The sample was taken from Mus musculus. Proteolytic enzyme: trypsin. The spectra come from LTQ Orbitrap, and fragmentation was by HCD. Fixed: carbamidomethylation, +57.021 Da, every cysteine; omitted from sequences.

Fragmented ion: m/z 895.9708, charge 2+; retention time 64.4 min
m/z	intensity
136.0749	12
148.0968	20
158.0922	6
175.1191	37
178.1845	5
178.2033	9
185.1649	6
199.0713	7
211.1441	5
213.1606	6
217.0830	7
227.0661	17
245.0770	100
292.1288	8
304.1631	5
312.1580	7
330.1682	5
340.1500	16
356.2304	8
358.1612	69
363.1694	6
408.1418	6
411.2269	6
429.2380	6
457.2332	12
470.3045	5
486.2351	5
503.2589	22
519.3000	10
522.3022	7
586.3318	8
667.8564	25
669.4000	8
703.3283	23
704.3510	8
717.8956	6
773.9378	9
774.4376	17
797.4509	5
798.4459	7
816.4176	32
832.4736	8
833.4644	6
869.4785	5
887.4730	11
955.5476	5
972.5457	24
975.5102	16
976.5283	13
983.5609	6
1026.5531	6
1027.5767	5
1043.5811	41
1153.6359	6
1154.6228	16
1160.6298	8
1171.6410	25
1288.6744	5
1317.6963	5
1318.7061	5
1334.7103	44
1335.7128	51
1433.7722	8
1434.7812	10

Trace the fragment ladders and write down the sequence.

Precursor (2+) at m/z 895.9708: neutral mass 1789.927 Da.

y series (read from the C-terminus; start 19.018, water plus a proton):
y1 175.1191: +156.1013 = R
y2 304.1631: +129.0440 = E
y4 503.2589: +199.0958 = a gap consistent with A + Q
y6 703.3283: +200.0694 = a gap consistent with A + E
y7 816.4176: +113.0893 = L/I
y8 972.5457: +156.1281 = K(+28.03)
y9 1043.5811: +71.0354 = A
y10 1171.6410: +128.0599 = Q
y11 1334.7103: +163.0693 = Y
y12 1433.7722: +99.0619 = V
MH+ minus the last y ion: 357.16 = unidentified residues

b ions read from the N-terminal end; the starting point is a proton (1.007):
b2 245.0770: +244.0697 = a gap consistent with D + E, or M(+15.99) + P
b3 358.1612: +113.0842 = L/I
b4 457.2332: +99.0720 = V
b(n) 975.5102: +518.2770 = unidentified residues
b(n) 1288.6744: +313.1642 = unidentified residues

The steps fix [244.0697 Da]LVYQAK[Dimethyl]L[200.0694 Da][199.0958 Da]ER, where a mass stands for residues that they leave open. L = Leu or Ile.

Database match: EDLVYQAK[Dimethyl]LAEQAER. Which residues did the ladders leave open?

ED weighs 244.070, for the gap of 244.0697.
AE weighs 200.080, for the gap of 200.0694.
QA weighs 199.096, for the gap of 199.0958.
Whole peptide: calculated 1789.921 Da, measured 1789.927.

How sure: 90%
Peak identities: 136.0749 Y immonium | 158.0922 y1-NH3 | 175.1191 y1 | 185.1649 int LV-CO | 213.1606 int LV | 217.0830 a2 | 227.0661 b2-H2O | 245.0770 b2 | 292.1288 int YQ | 304.1631 y2 | 330.1682 a3 | 340.1500 b3-H2O | 356.2304 int QAK[Dimethyl] | 358.1612 b3 | 363.1694 int YQA | 429.2380 a4 | 457.2332 b4 | 486.2351 y4-NH3 | 503.2589 y4 | 522.3022 y9++ | 586.3318 y10++ | 667.8564 y11++ | 703.3283 y6 | 773.9378 y13++ | 816.4176 y7 | 972.5457 y8 | 975.5102 b8 | 1026.5531 y9-NH3 | 1043.5811 y9 | 1153.6359 y10-H2O | 1154.6228 y10-NH3 | 1171.6410 y10 | 1288.6744 b11 | 1317.6963 y11-NH3 | 1318.7061 y11-NH3 M+1 | 1334.7103 y11 | 1335.7128 y11 M+1 | 1433.7722 y12 | 1434.7812 y12 M+1